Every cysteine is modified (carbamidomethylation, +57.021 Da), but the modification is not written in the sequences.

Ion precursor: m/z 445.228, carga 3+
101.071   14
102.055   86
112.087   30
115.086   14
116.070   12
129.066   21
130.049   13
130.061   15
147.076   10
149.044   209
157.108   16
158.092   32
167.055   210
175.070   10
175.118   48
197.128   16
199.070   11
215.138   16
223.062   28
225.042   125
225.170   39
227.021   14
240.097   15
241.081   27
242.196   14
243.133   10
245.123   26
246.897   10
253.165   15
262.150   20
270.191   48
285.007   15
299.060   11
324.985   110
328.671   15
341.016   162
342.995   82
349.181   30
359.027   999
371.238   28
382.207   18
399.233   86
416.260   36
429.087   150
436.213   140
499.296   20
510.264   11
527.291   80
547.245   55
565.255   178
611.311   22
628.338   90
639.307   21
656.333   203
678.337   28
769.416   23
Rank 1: RLEQEIESSSR, near certain
Molecular formula: C53H92N18O22
Theoretical neutral mass: 1332.6634 Da
Bonds covered: 9 of 10
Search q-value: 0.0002
Protein: Major antigen (Bma-lfi-1.2, A0A4E9EQ38)
Protein positions: 984-994
Taxon: Brugia malayi
Neutral mass: 1332.662 Da
Residues whose order the peaks leave open: R1-L2
Fragment assignments: 656.333 (b5); 565.255 (y5); 436.213 (y4); 628.338 (a5); 102.055 (immonium E); 399.233 (b3); 527.291 (b4); 547.245 (y5-H2O); 175.118 (y1); 270.191 (b2); 158.092 (y1-NH3); 349.181 (y3); 112.087 (immonium R-NH3); 371.238 (a3); 678.337 (y6); 245.123 (y2-NH3); 769.416 (b6); 639.307 (b5-NH3); 262.150 (y2); 499.296 (a4); 382.207 (b3-NH3); 157.108 (y1-H2O); 253.165 (b2-NH3); 328.671 (b5²⁺); 101.071 (immonium Q); 242.196 (a2); 510.264 (b4-NH3)

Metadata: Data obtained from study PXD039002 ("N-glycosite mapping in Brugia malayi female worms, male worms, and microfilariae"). Sample source (organism): Brugia malayi. Experimental condition: material: whole worms; time: adult female; treatment: PNGase F deglycosylation in 18O water; extract: total tryptic peptides (no enrichment). Enzyme: trypsin. Spectra from Q Exactive, fragmentation method HCD.